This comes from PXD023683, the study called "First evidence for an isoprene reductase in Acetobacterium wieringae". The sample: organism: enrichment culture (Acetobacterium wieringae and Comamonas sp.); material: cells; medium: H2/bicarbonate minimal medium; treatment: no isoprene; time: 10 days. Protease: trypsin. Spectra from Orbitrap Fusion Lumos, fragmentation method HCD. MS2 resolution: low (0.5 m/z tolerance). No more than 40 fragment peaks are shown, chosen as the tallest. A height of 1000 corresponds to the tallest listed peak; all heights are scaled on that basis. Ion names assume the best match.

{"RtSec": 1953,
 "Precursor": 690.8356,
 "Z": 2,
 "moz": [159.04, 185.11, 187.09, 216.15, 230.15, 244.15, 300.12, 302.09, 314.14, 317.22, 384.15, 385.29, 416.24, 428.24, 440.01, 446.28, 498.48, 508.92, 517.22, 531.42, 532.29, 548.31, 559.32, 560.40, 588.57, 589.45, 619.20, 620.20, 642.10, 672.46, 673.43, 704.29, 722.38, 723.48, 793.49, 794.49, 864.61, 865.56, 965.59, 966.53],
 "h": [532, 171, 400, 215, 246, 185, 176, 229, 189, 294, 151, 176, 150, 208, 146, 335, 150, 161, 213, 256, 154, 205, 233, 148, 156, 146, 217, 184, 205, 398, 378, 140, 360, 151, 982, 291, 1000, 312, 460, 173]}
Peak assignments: {"y3 +AVK": 317.22, "y4 +E": 446.28, "y5 +L": 559.32, "y6 +Y": 722.38, "y7 +A": 793.49, "y8 +A": 864.61, "y9 +T": 965.59, "b2 +DA": 187.09, "b3 +D": 302.09, "b4 +N": 416.24, "b5 +T": 517.22, "y3-NH3": 300.12, "y4-H2O": 428.24, "y10-H2O++": 531.42, "a2": 159.04, "y6 M+1": 723.48, "y7 M+1": 794.49, "y8 M+1": 865.56, "y9 M+1": 966.53}
Peptide: DADNTAAYLEAVK
Conf.: very high, 99%
Modified residues: none
Calculated monoisotopic mass: 1379.6569 Da
Mass error: -0.2 ppm
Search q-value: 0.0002
Measured neutral mass: 1379.657 Da
Order taken from the database: D1-A2, A11-K13